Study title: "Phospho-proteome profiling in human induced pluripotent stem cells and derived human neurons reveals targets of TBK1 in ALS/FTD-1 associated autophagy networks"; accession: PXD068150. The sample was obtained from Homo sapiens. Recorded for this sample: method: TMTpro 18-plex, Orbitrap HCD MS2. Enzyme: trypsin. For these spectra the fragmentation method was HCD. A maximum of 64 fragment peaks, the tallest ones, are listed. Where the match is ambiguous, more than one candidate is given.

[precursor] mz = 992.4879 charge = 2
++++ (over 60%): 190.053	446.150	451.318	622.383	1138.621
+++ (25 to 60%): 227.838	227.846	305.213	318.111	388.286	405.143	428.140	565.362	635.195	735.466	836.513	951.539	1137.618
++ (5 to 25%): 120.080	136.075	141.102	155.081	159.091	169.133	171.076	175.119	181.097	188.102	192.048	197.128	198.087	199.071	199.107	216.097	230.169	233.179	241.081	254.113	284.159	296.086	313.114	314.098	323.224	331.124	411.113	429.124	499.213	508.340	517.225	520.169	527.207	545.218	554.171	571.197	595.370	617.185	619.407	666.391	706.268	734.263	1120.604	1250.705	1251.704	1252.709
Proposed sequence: (+42.01)-M(+15.99)QSDDVIWDTLGNK(+304.21) (confident)
PTMs: acetylation on the N-terminus, oxidation on M1 and a TMTpro tag on K14 | Elemental formula: C79[13C]7H135N19[15N]2O30S | Neutral mass: 1982.961 Da
Ions assigned:
Imm-W 159.091
internal QS-CO 188.102
b1 190.053
internal QS-H2O 198.087
internal QS 216.097
b2-CH4SO 254.113
tag ion 305.213
internal QSD-H2O 313.114
b2 318.111
internal QSD 331.124
b3 405.143
internal QSDD 446.150
y1 451.318
b4 520.169
y2 565.362
b5-CH4SO 571.197
b5-H2O 617.185
y3 622.383
b5 635.195
a6 706.268
b6 734.263
y4 735.466
y5 836.513
y6 951.539
y7 1137.618
y8 1250.705
y8+i 1251.704
y8+2i 1252.709